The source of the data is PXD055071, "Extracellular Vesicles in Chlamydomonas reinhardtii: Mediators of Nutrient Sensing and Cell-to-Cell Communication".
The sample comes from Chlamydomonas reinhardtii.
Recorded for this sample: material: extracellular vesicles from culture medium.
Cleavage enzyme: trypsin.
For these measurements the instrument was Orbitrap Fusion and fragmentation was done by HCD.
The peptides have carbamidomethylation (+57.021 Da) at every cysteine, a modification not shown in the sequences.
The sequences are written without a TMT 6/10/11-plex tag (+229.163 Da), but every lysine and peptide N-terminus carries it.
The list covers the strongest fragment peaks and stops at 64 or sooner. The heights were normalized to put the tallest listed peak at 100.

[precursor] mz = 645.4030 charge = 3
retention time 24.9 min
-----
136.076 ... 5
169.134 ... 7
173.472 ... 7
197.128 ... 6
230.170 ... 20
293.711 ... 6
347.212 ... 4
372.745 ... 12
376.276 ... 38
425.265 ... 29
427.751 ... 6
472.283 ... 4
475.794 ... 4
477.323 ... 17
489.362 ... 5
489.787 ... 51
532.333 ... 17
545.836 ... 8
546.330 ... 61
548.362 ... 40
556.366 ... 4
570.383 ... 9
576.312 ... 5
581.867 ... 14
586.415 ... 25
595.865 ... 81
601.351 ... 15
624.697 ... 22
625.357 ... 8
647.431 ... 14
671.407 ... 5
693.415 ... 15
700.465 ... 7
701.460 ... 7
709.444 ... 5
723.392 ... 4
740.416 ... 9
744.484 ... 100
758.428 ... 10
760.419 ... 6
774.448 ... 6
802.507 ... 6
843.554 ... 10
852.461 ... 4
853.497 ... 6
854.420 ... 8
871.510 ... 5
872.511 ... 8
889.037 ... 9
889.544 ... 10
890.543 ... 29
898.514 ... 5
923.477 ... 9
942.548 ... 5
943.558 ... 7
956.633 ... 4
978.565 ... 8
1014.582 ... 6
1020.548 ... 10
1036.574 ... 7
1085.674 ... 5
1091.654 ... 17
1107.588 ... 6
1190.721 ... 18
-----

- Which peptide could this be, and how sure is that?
  FKDEIVPVATK
Posterior probability: 99%

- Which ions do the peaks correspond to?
  169.134: int. VP-CO, 197.128: int. VP, 230.170: tag ion, 372.745: y5++, 376.276: y1, 425.265: b3++, 477.323: y2, 489.787: b4++, 546.330: b5++, 548.362: y3, 595.865: b6++, 647.431: y4, 744.484: y5, 843.554: y6, 956.633: y7, 978.565: b4, 1085.674: y8, 1091.654: b5, 1190.721: b6

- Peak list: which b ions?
  b3, b4, b5 and b6.

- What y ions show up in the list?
  y1, y2, y3, y4, y5, y6, y7 and y8.